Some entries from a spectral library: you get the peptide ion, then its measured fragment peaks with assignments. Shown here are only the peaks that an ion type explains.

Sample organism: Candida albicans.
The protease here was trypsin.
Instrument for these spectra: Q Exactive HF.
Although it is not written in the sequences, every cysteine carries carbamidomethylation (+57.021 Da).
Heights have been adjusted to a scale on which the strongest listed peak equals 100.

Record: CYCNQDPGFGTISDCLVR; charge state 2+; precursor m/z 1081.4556
133.043	3.81% [a1+];
175.119	5.66% [y1+];
275.080	3.60% [CN internal];
296.105	12.27% [a2+];
324.100	11.34% [b2+];
403.137	4.18% [CNQ internal];
484.132	17.59% [b3+];
518.165	12.76% [CNQD internal];
547.300	13.28% [y4+];
598.172	6.51% [b4+];
662.328	4.77% [y5+];
709.205	4.57% [b5-NH3+];
726.231	8.04% [b5+];
749.358	21.23% [y6+];
824.232	8.83% [b6-NH3+];
841.258	16.61% [b6+];
862.441	6.32% [y7+];
963.490	4.64% [y8+];
1002.505	5.95% [y9-H2O+];
1020.511	25.56% [y9+];
1142.398	4.37% [b9+];
1143.405	4.99% [b9+ 13C];
1167.580	5.30% [y10+];
1224.602	6.98% [y11+];
1303.644	4.77% [y12-H2O+];
1321.653	100.00% [y12+];
1436.680	15.53% [y13+];
1547.715	3.31% [y14-NH3+];
1678.781	4.21% [y15+]
Confidence in the match: confident, 99%

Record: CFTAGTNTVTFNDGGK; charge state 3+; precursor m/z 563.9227
120.081	9.70% [immonium F];
129.102	22.03% [y1-H2O+];
133.043	3.95% [a1+];
147.112	4.82% [y1+];
221.128	7.57% [FT-CO internal];
249.123	4.50% [FT internal];
261.155	19.54% [y3+];
280.111	22.39% [a2+];
308.105	12.09% [b2+];
376.181	10.51% [y4+];
391.142	4.06% [b3-H2O+];
409.153	6.29% [b3+];
462.179	5.65% [b4-H2O+];
490.225	19.84% [y5+];
537.211	4.97% [b5+];
620.247	8.27% [b6-H2O+];
637.292	26.49% [y6+];
734.290	4.38% [b7-H2O+];
738.339	100.00% [y7+];
752.302	4.75% [b7+];
835.337	11.99% [b8-H2O+];
837.407	15.81% [y8+];
853.347	5.41% [b8+];
938.454	4.04% [y9+]
Confidence in the match: confident, 99%

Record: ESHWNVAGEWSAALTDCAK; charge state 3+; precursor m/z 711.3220
129.102	39.67% [y1-H2O+];
159.077	8.47% [SA internal];
159.092	100.00% [immonium W];
187.071	11.89% [GE internal];
354.141	11.99% [b3+];
378.180	24.39% [y3+];
493.207	30.69% [y4+];
505.720	10.69% [b9++];
540.220	12.18% [b4+];
594.254	90.67% [y5+];
633.266	10.48% [b11-H2O++];
654.259	10.96% [b5+];
668.788	10.56% [b12-H2O++];
707.338	85.84% [y6+];
735.319	9.33% [b6-H2O+];
753.330	31.13% [b6+];
778.375	96.48% [y7+];
806.359	8.57% [b7-H2O+];
824.367	31.81% [b7+];
849.412	75.20% [y8+];
881.389	22.31% [b8+];
936.444	66.70% [y9+];
982.434	8.57% [a9+];
992.417	9.08% [b9-H2O+];
1010.431	84.67% [b9+];
1122.528	14.66% [y10+];
1196.514	7.84% [b10+]
Confidence in the match: confident, 99%

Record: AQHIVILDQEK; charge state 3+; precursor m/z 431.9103
129.102	11.15% [y1-H2O+];
147.113	6.42% [y1+];
244.092	10.17% [DQ internal];
251.150	8.01% [HI internal];
258.145	10.56% [y2-H2O+];
276.155	10.99% [y2+];
316.666	7.18% [y5++];
319.151	6.43% [b3-H2O+];
337.161	49.61% [b3+];
350.218	8.92% [HIV internal];
357.176	7.64% [LDQ internal];
373.135	7.31% [DQE internal];
386.202	14.23% [y3-H2O+];
387.186	19.92% [y3-NH3+];
404.213	17.33% [y3+];
422.250	10.86% [a4+];
450.245	50.98% [b4+];
486.218	6.41% [LDQE internal];
519.240	81.98% [y4+];
521.318	7.97% [a5+];
549.313	84.18% [b5+];
632.324	100.00% [y5+];
662.398	24.40% [b6+];
745.407	31.32% [y6+]
Confidence in the match: confident, 99%

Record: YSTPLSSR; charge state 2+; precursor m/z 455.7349
136.075	47.12% [immonium Y];
175.119	11.07% [y1+];
223.107	15.58% [a2+];
233.092	23.11% [b2-H2O+];
251.102	9.58% [b2+];
280.163	41.31% [y5++];
321.681	32.08% [y6-H2O++];
330.687	10.76% [y6++];
334.139	12.92% [b3-H2O+];
349.182	20.06% [y3+];
462.266	24.83% [y4+];
559.318	100.00% [y5+];
660.365	31.23% [y6+];
747.397	28.42% [y7+]
Confidence in the match: confident, 99%